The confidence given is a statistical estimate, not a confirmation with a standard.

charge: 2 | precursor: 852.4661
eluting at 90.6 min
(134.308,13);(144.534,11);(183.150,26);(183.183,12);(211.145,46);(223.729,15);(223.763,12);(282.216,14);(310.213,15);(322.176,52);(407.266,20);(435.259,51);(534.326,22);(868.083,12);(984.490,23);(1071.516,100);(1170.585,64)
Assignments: IP-CO internal (183.150), IP internal (211.145), PLV internal (310.213), b(3) (322.176), a(4) (407.266), b(4) (435.259), b(5) (534.326), y(9) (984.490), y(10) (1071.516), y(11) (1170.585)
Likeliest peptide: (pyro)-QIPLVVSGSFGNIFSR
Assignment confidence: 90%
Modified residues: cyclisation to pyroglutamate on the N-terminus
Molecular formula: C79H122N20O22
Monoisotopic mass: 1702.9043 Da
Bonds covered: 5 of 15
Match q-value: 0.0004
From protein: Homoaconitase, mitochondrial (SMACR_05116, A0A8S8ZMY5)
Species: Sordaria macrospora
Observed mass: 1702.918 Da
Order taken from the database: Q1-P3, G8-R16

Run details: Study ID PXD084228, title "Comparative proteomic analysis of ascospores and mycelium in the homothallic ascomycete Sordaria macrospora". Species of origin: Sordaria macrospora. Experimental condition: genotype: wild type; medium: SWG medium. Proteolysis was carried out with trypsin. Acquisition: HCD on Q Exactive HF.